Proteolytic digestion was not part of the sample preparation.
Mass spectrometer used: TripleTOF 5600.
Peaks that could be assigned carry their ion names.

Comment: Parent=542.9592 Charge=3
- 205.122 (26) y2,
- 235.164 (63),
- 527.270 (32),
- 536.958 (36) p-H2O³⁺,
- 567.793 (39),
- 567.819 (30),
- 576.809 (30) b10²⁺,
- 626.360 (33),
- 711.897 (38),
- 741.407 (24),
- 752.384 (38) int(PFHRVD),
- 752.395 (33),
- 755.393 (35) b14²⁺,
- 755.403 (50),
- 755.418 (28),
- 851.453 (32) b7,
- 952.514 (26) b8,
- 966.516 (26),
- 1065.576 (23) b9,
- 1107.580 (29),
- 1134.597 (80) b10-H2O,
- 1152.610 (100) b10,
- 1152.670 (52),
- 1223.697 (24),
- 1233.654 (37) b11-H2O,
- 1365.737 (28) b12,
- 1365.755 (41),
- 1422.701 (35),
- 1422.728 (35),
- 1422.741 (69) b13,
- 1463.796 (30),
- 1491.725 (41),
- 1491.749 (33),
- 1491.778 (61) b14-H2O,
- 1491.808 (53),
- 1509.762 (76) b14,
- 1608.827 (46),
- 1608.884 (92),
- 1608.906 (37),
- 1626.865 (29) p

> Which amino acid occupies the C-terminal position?
Valine (V).

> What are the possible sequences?
1) VPFHRVDTISVNGSV | high